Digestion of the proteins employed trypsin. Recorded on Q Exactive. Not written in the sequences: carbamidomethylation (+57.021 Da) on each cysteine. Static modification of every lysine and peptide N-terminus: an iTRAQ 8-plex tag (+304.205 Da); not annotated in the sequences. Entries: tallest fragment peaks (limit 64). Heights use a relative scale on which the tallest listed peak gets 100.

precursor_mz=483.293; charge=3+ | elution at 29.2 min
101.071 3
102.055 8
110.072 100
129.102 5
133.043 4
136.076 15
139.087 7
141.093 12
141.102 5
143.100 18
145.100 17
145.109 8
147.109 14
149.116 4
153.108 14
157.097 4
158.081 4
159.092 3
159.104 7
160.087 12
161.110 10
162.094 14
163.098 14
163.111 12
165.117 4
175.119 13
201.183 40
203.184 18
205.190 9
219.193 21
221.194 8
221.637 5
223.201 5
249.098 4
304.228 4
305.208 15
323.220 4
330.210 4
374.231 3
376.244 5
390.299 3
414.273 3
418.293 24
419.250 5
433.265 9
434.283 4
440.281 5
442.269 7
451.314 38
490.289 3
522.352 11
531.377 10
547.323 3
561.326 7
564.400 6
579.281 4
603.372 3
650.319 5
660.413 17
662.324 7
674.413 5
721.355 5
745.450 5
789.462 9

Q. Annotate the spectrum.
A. y1 at 451.314 | y2 at 522.352 | y3 2+ at 330.210 | b1 at 418.293 | b2 at 531.377 | b3 at 660.413 | b4 at 789.462 | y1-NH3 at 434.283 | a1 at 390.299 | imm(E) at 102.055 | imm(H) at 110.072 | tag ion at 305.208

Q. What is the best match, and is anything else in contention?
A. LLEEHAK (prob. 0.99)

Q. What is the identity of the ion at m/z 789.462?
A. Ion: b4. m/z: 789.462. Corresponds to the first 4 residues (LLEE), charge 1+.

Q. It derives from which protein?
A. B-cell receptor-associated protein 31 (BCAP31, P51572), residues 226 to 232.

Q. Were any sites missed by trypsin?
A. None.